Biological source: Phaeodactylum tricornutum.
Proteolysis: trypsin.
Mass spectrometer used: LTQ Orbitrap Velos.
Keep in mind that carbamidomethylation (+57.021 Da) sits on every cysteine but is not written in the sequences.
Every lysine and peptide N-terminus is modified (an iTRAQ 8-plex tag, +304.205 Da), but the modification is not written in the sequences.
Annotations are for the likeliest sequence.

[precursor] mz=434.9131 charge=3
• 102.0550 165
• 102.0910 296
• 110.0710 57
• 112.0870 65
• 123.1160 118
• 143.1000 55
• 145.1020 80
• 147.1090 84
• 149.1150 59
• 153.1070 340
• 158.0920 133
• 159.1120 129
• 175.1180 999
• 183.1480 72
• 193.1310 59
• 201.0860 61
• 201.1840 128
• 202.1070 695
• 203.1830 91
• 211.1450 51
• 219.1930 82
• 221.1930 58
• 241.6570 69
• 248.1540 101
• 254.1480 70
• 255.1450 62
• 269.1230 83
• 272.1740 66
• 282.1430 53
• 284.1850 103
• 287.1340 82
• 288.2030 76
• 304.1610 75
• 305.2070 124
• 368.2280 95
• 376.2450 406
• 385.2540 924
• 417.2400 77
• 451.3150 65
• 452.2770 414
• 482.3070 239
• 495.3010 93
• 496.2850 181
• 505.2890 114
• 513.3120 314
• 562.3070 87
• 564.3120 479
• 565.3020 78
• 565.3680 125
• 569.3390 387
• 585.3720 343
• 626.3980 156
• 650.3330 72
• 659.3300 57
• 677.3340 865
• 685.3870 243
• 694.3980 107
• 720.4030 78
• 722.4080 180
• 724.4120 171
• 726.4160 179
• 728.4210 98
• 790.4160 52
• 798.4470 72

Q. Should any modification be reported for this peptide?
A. None to report.

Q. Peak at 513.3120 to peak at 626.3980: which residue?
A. Delta = 113.0860; match: leucine or isoleucine (L/I) (residue mass 113.0841).

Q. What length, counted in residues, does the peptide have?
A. Its length is 9 residues.

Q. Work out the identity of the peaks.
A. 102.0550 immonium E, 112.0870 immonium R-NH3, 158.0920 y1-NH3, 175.1180 y1, 183.1480 internal-PL-CO, 193.1310 y3++, 211.1450 internal-PL, 288.2030 y2, 368.2280 y3-NH3, 376.2450 b1, 385.2540 y3, 495.3010 y4-H2O, 496.2850 y4-NH3, 505.2890 b2, 513.3120 y4, 562.3070 b3, 626.3980 y5, 659.3300 b4-H2O, 677.3340 b4, 724.4120 y6-NH3, 790.4160 b5, 798.4470 y7

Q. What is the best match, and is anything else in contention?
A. AEGDIQPLR 99%

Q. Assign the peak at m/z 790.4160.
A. m/z 790.4160 = b5; the first 5 residues (AEGDI), charge 1+.

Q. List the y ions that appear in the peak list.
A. y1, y2, y3, y4, y5 and y7.

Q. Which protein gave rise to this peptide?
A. Porphobilinogen deaminase, chloroplastic (PTTT1_LOCUS54484, A0A8J9TGU4), residues 2 to 10.

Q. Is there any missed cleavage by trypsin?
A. No missed sites.